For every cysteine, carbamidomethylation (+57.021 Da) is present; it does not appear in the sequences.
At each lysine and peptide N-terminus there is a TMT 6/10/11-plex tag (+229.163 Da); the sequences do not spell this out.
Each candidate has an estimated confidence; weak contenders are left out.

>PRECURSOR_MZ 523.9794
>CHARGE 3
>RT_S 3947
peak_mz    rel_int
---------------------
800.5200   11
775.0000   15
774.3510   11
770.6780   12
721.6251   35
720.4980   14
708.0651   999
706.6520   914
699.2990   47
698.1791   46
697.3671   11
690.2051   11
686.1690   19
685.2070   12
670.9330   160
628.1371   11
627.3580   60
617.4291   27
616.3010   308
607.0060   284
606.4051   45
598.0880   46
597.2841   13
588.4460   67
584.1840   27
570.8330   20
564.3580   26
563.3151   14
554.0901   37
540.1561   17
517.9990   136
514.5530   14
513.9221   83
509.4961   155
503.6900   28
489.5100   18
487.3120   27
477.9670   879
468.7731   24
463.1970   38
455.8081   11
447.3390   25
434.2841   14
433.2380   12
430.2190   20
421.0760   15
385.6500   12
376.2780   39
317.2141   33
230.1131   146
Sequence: SLGEIAALTSK and a sodium ion in place of a proton (+21.982 Da), position not fixed by the fragments (0.40); AGAAGRVQDRALR (0.05)
Identified fragments under the best match:
y1 +K 376.28
y3 +TS 564.36
y9^2 570.83
y10^2 +L 627.36
b1 +S 317.21
b3 +LG 487.31

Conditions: Species in the dataset: Homo sapiens and Mus musculus. Experimental condition: material: sorted blood reticulocytes; method: TMT multiplexed, SPS-MS3 with FAIMS; fraction: BPRP fraction 02. Peptides were produced with trypsin as the protease. Fragmentation mode: CID.